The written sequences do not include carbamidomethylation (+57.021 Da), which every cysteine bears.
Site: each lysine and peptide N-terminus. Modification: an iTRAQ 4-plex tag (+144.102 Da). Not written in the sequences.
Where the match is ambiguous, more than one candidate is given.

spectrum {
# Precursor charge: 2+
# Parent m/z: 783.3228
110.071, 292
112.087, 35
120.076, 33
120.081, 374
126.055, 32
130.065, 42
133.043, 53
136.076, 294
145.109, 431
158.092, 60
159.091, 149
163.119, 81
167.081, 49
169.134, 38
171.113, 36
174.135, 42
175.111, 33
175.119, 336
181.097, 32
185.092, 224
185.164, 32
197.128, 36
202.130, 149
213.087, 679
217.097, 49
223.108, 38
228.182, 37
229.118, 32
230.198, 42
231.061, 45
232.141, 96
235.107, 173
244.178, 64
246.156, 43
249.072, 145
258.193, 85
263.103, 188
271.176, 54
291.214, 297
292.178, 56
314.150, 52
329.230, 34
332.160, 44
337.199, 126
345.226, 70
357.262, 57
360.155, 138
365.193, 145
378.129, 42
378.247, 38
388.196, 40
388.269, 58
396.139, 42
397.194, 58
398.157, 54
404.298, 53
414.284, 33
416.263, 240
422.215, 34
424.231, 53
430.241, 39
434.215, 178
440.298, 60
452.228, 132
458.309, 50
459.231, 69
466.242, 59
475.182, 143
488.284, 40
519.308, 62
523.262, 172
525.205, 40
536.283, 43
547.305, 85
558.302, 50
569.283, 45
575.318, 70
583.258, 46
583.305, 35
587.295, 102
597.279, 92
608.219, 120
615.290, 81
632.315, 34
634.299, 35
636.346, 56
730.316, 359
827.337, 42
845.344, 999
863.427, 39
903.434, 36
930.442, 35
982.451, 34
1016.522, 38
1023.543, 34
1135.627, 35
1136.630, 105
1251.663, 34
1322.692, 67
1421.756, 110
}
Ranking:
1) GYSYDDIPDFDD (firm, 99%)
Modifications: only the fixed ones | Theoretical neutral mass: 1564.6327 Da | Mass error: -1.1 ppm | Share of listed intensity explained: 41% | Cleavages seen: 9 of 11 | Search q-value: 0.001
Ions assigned: b6 at 845.344; cleaved tag at 145.109; imm F at 120.081; b5 at 730.316; imm Y at 136.076; b3-H2O at 434.215; b1 at 202.130; b2 at 365.193; y2 at 249.072; internal-PDFD at 475.182; internal-PDF at 360.155; b3 at 452.228; a2 at 337.199; y5 at 608.219; a4 at 587.295; b4-H2O at 597.279; b4 at 615.290; a3 at 424.231; y2-H2O at 231.061; b6-H2O at 827.337; a1 at 174.135; y3-H2O at 378.129; y3 at 396.139

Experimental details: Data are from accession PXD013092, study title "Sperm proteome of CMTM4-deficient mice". The sample was sourced from Mus musculus. Sample conditions: material: sperm; itraq mix: Cmtm4 knockout and wild type. For digestion, trypsin was used. The instrument was Q Exactive.